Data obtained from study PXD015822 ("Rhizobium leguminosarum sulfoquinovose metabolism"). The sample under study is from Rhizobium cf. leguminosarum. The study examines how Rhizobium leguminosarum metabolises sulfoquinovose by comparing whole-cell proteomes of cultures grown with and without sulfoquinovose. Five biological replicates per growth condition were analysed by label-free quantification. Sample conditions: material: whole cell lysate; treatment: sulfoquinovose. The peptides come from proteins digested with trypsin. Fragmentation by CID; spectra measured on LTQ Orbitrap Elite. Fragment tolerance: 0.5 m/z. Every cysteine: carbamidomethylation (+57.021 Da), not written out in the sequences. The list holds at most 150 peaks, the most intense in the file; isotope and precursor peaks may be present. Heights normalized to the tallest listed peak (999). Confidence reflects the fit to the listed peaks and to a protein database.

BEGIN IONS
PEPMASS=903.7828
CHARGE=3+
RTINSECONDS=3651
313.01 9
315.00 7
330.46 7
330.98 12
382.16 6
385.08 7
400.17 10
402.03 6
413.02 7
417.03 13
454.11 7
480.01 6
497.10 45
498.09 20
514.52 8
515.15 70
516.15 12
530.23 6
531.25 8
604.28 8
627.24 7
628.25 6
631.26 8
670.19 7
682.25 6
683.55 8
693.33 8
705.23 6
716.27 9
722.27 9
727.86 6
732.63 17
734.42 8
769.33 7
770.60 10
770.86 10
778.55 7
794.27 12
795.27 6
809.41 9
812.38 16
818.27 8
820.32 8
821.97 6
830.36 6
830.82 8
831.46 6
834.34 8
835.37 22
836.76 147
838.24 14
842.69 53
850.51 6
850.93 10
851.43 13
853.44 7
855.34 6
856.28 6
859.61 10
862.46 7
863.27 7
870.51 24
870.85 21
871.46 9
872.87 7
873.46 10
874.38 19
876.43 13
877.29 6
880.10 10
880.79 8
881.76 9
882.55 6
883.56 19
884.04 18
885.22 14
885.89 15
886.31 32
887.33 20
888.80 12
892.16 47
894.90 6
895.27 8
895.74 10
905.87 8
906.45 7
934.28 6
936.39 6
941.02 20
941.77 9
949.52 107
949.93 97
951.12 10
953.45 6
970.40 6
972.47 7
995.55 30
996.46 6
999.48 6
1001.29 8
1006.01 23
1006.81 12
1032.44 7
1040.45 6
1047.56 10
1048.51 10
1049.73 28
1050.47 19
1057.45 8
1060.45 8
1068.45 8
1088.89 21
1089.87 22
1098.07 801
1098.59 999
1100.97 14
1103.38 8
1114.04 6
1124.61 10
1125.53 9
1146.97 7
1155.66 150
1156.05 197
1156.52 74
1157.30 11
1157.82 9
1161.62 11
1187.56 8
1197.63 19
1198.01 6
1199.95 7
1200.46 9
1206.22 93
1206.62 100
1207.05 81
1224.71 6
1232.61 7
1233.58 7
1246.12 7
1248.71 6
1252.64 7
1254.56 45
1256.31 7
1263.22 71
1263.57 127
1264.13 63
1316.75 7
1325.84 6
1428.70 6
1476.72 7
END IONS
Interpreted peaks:
| m/z | ion |
|---|---|
| 995.55 | y(9) |
| 870.51 | y(16)²⁺ |
| 949.52 | y(18)²⁺ +SA |
| 1006.01 | y(19)²⁺ +I |
| 1049.73 | y(20)²⁺ +S |
| 1098.07 | y(21)²⁺ +P |
| 1156.05 | y(22)²⁺ +D |
| 1206.22 | y(23)²⁺ +T |
| 1263.57 | y(24)²⁺ +N |
| 842.69 | y(24)³⁺ |
| 515.15 | b(5) |
| 497.10 | b(5)-H2O |
| 836.76 | y(24)-H2O³⁺ or y(24)-NH3³⁺ |
| 498.09 | b(5)-H2O 13C |
| 516.15 | b(5) 13C |
| 996.46 | y(9) 13C |
Assignment: ALNTDPSISATTATLQEPEHGLSEAR (prob. 90%)
Molecular formula: C113H185N33O44
Intensity explained: 38%
Backbone bonds with an ion: 9 of 25
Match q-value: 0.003
Neutral mass: 2708.327 Da
Specificity: one end was not made by the enzyme
Order taken from the database: A1-L2, S9-A10, T11-E17, P18-R26